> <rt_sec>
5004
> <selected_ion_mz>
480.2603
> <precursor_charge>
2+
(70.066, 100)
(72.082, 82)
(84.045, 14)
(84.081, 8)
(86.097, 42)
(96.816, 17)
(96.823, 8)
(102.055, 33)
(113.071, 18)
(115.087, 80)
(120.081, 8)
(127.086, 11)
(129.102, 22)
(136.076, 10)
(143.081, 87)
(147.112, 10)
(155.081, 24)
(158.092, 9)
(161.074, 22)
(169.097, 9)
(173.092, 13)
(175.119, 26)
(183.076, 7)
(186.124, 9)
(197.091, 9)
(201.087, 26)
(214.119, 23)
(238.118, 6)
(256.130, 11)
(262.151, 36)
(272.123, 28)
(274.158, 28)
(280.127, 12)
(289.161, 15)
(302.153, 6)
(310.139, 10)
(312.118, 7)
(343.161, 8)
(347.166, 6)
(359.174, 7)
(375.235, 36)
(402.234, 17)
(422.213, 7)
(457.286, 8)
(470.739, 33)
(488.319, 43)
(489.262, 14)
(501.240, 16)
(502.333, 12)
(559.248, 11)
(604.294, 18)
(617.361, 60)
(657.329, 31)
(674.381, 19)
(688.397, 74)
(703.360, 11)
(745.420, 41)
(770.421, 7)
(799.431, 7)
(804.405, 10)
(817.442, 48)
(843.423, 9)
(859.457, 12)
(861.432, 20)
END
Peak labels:
175.119	y(1)
262.151	y(2)
375.235	y(3)
488.319	y(4)
617.361	y(5)
688.397	y(6)
817.442	y(7)
143.081	b(2)
272.123	b(3)
343.161	b(4)
158.092	y(1)-NH3
799.431	y(7)-H2O
115.087	a(2)
84.045	imm. E-H2O
86.097	imm. L/I
102.055	imm. E
Possible identities: {"AAEAELLSR": 0.99}
Mods: none; Calculated mass: 958.5084 Da; Explained intensity: 43%; Neutral mass: 958.506 Da; Order taken from the database: none

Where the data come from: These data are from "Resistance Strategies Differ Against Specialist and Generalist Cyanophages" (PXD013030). Sample details: organism: Synechococcus; treatment: uninfected. The sample was digested using trypsin. Fragmentation: HCD; instrument: Q Exactive.